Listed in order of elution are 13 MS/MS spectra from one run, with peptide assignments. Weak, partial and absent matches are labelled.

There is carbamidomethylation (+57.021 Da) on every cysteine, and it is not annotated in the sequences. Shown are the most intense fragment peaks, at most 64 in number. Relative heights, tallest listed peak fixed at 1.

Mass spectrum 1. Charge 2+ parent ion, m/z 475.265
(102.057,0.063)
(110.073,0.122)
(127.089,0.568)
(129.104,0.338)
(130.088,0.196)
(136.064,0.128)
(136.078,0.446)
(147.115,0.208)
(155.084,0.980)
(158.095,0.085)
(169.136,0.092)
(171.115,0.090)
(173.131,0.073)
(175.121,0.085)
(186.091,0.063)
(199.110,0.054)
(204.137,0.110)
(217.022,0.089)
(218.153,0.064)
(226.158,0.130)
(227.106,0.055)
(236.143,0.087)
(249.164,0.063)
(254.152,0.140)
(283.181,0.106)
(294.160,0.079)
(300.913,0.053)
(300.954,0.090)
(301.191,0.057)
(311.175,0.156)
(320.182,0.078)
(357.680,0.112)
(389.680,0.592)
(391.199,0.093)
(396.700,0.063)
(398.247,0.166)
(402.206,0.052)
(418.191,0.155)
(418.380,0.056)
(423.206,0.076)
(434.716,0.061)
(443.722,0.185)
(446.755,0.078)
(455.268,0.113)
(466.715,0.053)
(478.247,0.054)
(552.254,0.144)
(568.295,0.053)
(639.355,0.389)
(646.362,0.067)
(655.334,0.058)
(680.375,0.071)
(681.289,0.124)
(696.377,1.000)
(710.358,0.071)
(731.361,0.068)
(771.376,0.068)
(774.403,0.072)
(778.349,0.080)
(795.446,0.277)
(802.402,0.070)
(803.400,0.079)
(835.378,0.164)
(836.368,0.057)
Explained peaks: no assignments
Match: unassigned

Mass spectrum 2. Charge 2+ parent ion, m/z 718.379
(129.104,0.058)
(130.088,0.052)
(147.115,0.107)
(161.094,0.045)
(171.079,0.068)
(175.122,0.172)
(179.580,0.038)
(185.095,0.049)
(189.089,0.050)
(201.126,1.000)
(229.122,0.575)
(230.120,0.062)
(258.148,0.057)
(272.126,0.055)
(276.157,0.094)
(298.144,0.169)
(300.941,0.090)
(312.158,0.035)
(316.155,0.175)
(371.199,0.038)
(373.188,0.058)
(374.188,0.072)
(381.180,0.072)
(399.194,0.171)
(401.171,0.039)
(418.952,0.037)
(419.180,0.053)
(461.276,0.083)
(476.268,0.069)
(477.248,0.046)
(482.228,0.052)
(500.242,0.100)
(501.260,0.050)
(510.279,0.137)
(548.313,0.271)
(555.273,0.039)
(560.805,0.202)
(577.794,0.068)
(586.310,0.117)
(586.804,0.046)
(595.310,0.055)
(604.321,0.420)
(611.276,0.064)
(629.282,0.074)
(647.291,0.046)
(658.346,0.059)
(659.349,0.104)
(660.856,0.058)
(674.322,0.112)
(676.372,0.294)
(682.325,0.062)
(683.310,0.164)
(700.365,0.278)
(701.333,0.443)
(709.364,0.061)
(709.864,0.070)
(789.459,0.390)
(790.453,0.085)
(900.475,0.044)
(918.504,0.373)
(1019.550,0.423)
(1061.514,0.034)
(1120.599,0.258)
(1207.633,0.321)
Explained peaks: no assignments
Match: no confident match

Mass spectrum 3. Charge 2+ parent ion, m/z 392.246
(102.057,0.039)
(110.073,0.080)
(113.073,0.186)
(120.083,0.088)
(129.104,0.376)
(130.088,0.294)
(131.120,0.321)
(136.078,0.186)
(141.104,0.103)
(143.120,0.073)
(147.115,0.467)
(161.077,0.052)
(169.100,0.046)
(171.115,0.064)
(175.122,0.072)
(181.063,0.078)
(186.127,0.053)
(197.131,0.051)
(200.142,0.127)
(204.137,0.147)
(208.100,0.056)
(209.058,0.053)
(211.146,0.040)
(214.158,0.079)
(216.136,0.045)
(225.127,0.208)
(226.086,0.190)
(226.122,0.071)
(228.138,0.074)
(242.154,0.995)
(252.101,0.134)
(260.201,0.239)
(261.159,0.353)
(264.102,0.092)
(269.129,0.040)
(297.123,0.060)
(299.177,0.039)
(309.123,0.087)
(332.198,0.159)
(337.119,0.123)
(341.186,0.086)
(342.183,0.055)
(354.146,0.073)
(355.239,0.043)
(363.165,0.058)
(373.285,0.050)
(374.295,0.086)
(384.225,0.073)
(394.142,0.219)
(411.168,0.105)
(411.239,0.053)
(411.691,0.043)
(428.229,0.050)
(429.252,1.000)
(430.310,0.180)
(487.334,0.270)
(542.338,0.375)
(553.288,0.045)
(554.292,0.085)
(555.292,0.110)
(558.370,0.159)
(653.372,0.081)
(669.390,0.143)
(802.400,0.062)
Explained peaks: 129.104 is y(1)-H2O | 130.088 is y(1)-NH3 | 147.115 is y(1) | 186.127 is y(2)-H2O | 204.137 is y(2) | 214.158 is a(2) | 225.127 is b(2)-NH3 | 242.154 is b(2) | 299.177 is int. LQG | 332.198 is y(3) | 542.338 is y(5)
Match: QIPLQGK
ID confidence: 0.35
Alternatives: QILPQGK (prob. 0.15)
Two adjacent residues could be the other way round.

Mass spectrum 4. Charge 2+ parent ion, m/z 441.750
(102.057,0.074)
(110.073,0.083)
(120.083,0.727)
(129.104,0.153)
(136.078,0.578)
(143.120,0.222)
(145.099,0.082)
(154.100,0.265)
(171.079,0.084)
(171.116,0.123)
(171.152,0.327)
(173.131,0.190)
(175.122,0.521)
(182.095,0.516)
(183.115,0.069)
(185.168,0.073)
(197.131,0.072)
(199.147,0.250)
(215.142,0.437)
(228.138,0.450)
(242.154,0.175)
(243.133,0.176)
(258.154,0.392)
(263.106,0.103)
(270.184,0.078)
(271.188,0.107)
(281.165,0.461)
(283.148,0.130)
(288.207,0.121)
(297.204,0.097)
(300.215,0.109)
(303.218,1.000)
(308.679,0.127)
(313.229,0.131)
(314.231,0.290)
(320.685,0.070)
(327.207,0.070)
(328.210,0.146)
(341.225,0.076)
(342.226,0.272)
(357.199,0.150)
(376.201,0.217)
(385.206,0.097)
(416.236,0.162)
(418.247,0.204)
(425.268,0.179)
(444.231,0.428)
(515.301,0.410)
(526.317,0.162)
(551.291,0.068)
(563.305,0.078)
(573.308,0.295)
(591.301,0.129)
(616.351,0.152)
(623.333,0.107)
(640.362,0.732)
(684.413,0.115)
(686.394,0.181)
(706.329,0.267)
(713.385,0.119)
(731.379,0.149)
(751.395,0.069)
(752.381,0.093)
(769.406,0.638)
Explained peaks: 102.057 is E immonium | 110.073 is H immonium | 175.122 is y(1) | 215.142 is a(2) | 288.207 is y(2) | 320.685 is y(6)(2+) | 376.201 is y(7)-H2O(2+) | 385.206 is y(7)(2+) | 425.268 is y(3) | 623.333 is y(6)-NH3 | 640.362 is y(6) | 751.395 is y(7)-H2O | 752.381 is y(7)-NH3 | 769.406 is y(7)
Match: IETGGHIR
ID confidence: 0.80

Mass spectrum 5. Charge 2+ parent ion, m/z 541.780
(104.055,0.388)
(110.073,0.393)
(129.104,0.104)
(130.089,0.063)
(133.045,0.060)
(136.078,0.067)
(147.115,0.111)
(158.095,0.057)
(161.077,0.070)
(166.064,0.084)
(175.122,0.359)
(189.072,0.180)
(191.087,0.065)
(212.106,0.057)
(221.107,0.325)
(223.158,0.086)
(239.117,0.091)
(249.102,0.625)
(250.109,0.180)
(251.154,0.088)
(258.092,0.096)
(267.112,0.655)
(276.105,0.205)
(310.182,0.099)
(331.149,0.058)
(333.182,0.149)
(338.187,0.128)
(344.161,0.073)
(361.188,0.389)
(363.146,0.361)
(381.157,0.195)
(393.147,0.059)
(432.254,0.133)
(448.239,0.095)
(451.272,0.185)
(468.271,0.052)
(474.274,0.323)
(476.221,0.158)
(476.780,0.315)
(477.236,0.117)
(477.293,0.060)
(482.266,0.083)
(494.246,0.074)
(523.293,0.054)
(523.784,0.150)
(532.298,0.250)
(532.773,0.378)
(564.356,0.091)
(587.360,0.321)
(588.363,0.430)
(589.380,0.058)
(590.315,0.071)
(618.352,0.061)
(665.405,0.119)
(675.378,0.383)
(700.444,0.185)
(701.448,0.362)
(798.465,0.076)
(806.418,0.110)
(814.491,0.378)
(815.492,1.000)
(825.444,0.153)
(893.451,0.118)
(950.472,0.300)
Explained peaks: 133.045 is C(cam) immonium | 136.078 is Y immonium | 158.095 is y(1)-NH3 | 175.122 is y(1) | 338.187 is y(2) | 451.272 is y(3) | 532.773 is p-H2O(2+) | 564.356 is y(4) | 665.405 is y(5) | 825.444 is y(6)
Match: QECTIIYR
ID confidence: 0.90
Further peaks fit a co-eluting peptide: MGSMGSVVGEK [z=2] - 147.115 is y(1) | 189.072 is b(2) | 276.105 is b(3) | 333.182 is y(3) | 432.254 is y(4) | 618.352 is y(6) | 675.378 is y(7) | 806.418 is y(8) | 893.451 is y(9) | 950.472 is y(10)

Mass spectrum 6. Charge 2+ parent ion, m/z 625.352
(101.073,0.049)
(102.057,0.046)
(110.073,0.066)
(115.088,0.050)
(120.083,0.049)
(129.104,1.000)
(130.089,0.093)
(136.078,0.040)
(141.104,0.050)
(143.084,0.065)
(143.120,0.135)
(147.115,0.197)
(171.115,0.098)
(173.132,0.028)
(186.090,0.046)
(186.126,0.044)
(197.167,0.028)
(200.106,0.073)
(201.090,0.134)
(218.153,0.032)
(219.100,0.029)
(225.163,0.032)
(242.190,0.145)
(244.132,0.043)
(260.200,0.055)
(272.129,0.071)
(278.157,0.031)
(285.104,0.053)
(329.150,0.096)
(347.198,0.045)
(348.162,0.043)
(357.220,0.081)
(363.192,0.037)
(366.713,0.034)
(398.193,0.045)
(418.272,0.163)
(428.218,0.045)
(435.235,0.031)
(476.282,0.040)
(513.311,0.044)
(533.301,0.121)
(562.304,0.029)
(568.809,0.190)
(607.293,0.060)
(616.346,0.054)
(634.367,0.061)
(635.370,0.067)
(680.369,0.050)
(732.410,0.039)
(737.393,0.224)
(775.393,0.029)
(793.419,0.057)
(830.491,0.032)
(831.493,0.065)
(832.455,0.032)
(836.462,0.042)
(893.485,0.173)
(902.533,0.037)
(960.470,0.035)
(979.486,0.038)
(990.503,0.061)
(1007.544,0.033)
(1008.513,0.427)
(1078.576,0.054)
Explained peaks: no assignments
Match: none found

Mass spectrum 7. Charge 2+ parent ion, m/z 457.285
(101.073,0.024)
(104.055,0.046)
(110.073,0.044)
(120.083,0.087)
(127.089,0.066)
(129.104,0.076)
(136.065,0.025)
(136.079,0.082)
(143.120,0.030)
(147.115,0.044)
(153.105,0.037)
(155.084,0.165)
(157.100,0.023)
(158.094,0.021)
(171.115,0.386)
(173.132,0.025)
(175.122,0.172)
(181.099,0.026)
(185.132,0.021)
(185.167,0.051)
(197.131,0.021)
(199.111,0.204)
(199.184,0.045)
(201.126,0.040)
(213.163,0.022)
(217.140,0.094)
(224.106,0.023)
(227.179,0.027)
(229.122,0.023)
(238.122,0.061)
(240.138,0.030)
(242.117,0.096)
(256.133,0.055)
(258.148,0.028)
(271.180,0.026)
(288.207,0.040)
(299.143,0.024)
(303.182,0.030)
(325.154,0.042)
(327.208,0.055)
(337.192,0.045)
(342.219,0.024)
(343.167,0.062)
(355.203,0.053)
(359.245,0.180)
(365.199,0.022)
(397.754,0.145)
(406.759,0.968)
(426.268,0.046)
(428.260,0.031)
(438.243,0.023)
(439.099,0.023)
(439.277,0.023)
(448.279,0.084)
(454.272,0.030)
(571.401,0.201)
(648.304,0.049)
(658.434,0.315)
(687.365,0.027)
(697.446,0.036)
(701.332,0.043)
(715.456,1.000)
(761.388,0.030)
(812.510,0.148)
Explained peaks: no assignments
Match: no peptide assigned

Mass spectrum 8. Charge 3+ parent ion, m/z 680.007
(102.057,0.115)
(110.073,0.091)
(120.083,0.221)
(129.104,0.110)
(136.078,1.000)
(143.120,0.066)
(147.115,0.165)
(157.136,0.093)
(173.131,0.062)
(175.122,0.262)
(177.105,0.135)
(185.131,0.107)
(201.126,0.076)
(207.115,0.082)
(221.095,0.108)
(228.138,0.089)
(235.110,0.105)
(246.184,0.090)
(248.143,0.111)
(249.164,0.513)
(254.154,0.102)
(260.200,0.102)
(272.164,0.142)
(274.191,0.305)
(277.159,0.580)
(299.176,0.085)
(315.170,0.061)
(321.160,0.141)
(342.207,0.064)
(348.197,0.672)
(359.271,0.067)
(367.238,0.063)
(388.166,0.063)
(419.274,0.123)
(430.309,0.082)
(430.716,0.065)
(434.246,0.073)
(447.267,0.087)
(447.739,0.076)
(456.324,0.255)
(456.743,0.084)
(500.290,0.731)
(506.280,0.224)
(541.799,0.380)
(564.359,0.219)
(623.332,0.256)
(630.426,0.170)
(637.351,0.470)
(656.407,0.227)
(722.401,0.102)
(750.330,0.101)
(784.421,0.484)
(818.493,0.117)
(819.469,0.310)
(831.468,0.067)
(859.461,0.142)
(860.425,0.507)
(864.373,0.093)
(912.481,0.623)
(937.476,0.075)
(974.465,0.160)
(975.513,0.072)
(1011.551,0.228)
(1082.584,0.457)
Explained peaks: no assignments
Match: none found

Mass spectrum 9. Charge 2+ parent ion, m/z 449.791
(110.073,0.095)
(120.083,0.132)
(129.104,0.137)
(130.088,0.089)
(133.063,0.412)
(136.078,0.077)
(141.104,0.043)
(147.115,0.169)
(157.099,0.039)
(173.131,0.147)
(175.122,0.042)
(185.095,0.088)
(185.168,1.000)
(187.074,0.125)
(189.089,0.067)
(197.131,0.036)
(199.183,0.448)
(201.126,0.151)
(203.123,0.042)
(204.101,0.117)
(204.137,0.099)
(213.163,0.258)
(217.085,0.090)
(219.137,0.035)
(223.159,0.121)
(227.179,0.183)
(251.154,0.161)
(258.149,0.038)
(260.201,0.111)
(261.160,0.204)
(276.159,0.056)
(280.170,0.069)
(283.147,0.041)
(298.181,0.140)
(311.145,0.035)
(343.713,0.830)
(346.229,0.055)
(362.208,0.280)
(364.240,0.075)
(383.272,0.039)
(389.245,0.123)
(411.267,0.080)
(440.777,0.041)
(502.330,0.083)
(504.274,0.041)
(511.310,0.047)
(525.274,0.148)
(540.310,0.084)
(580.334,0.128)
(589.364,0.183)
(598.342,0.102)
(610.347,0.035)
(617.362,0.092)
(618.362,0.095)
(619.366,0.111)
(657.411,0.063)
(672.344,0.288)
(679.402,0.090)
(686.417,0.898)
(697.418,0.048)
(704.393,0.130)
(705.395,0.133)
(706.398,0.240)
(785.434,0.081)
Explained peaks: 129.104 is y(1)-H2O | 130.088 is y(1)-NH3 | 147.115 is y(1) | 185.168 is a(2) | 213.163 is b(2) | 258.149 is y(2)-H2O | 276.159 is y(2) | 280.170 is int. PSI-H2O | 298.181 is int. PSI | 343.713 is y(6)(2+) | 389.245 is y(3) | 411.267 is int. PSIL | 502.330 is y(4) | 540.310 is int. PSILE | 589.364 is y(5) | 686.417 is y(6)
Match: LVPSILEK
ID confidence: 0.98

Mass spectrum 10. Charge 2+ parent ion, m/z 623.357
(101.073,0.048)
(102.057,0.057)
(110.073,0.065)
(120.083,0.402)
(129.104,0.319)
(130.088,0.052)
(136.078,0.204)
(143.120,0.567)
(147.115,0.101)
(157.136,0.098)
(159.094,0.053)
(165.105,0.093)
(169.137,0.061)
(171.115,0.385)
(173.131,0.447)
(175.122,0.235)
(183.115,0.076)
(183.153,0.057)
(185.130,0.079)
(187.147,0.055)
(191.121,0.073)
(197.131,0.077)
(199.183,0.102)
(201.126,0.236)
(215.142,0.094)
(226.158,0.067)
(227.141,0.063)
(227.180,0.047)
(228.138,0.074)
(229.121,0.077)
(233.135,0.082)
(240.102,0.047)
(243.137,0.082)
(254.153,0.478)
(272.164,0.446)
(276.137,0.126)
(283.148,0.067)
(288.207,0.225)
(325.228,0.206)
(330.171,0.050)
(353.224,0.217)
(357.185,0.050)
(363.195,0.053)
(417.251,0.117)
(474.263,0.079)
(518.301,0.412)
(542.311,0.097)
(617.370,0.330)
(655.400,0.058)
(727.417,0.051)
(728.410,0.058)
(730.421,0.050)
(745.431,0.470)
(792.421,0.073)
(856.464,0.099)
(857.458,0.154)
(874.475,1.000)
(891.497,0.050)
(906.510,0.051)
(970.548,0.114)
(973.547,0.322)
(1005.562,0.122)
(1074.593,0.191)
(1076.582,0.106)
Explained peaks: 101.073 is Q immonium | 102.057 is E immonium | 143.120 is a(2) | 171.115 is b(2) | 173.131 is int. TV-CO | 175.122 is y(1) | 183.115 is int. TV-H2O | 187.147 is int. LT-CO | 197.131 is int. LT-H2O | 201.126 is int. TV | 215.142 is int. LT | 228.138 is int. QV | 229.121 is int. VE | 243.137 is int. EL | 254.153 is b(3)-H2O | 272.164 is b(3) | 288.207 is y(2) | 330.171 is int. TVE | 353.224 is b(4)-H2O | 357.185 is int. VEQ | 417.251 is y(3) | 518.301 is y(4) | 617.370 is y(5) | 727.417 is y(6)-H2O | 728.410 is y(6)-NH3 | 745.431 is y(6) | 856.464 is y(7)-H2O | 874.475 is y(7) | 973.547 is y(8) | 1074.593 is y(9)
Match: GLTVEQVTELR with an M+1 precursor
ID confidence: 0.90

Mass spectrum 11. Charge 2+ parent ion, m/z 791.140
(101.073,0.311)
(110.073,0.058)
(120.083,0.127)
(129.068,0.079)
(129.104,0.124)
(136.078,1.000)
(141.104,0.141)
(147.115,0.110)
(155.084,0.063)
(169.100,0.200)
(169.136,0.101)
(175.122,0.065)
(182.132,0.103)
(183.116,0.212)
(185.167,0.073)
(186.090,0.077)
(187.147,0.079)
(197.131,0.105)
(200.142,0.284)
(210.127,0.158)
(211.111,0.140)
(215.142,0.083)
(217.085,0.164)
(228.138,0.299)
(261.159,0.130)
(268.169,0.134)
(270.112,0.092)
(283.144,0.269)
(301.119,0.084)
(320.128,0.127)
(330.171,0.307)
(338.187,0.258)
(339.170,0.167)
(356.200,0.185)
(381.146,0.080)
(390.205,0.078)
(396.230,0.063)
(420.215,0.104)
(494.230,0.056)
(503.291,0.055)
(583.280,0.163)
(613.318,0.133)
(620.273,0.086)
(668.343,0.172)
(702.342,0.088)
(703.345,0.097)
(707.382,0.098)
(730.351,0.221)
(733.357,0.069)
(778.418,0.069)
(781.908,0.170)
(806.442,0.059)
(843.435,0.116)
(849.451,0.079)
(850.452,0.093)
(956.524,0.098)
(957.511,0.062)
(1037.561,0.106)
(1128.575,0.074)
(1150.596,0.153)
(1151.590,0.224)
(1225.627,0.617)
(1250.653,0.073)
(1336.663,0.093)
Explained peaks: no assignments
Match: no confident match

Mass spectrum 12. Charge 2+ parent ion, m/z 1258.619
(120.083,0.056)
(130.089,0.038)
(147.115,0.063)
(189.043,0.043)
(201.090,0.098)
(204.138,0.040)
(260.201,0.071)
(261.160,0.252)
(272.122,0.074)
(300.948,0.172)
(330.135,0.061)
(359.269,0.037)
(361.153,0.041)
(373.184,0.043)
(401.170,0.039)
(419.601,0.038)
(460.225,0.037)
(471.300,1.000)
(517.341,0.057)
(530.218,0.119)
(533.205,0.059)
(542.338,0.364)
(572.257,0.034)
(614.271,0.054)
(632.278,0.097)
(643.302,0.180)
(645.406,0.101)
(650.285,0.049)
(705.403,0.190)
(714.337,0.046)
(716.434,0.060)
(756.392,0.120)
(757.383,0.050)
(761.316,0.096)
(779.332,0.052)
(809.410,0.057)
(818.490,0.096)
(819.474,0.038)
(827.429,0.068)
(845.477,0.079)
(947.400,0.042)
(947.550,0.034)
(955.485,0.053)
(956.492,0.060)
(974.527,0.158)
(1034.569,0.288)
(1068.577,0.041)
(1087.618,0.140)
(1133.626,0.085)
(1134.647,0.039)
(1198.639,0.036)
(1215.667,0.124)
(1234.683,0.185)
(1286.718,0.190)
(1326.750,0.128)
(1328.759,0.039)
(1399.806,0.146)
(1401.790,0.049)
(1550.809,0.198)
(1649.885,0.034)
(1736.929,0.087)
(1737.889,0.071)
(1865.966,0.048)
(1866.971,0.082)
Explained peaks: no assignments
Match: unassigned

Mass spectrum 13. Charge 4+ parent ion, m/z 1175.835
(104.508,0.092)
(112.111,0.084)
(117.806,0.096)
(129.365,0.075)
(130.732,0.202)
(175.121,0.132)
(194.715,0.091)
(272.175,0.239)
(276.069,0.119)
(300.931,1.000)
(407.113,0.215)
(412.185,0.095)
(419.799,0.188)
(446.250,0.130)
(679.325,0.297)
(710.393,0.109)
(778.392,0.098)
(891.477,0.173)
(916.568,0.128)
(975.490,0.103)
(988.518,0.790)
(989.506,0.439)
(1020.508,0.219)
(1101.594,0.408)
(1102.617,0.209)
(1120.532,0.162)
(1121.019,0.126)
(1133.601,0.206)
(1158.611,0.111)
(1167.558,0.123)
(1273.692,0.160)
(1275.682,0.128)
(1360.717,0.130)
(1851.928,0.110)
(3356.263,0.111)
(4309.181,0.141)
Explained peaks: no assignments
Match: no confident match

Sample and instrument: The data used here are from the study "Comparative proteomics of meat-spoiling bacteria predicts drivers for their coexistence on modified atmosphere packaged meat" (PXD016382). The sample: material: bacterial cells; medium: meat simulation medium; time: exponential growth phase. Enzyme: trypsin. Run on Q Exactive HF-X, fragmented with HCD.